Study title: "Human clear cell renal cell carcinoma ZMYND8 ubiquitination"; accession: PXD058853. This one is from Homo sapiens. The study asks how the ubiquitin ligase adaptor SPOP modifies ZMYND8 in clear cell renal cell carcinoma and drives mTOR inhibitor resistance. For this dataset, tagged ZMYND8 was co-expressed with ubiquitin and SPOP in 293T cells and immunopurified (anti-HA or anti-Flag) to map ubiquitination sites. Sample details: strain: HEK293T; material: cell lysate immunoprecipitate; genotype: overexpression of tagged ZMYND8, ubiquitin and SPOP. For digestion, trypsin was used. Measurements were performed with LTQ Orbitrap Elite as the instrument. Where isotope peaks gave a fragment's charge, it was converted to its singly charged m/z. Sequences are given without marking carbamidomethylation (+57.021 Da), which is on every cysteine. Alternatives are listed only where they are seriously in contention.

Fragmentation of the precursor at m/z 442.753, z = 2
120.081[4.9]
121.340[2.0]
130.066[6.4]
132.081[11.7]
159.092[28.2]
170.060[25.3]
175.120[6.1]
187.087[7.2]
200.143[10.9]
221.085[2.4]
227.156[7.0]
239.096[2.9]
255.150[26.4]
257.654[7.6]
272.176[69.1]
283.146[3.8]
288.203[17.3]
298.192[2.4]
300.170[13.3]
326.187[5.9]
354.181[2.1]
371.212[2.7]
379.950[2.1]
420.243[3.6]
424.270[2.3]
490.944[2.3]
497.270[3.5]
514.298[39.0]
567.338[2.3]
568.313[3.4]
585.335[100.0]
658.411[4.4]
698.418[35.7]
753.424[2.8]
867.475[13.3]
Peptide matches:
* WIAPELR, confident
Molecular formula: C42H65N11O10; Monoisotopic mass: 883.4916 Da; Explained intensity: 68%; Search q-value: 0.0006; Neutral mass: 883.491 Da; Order taken from the database: P4-E5
Matched peaks: 159.092 imm W | 175.120 y1 | 257.654 y4^2+ | 272.176 a2 | 288.203 y2 | 300.170 b2 | 371.212 b3 | 497.270 y4-NH3 | 514.298 y4 | 568.313 y5-NH3 | 585.335 y5 | 698.418 y6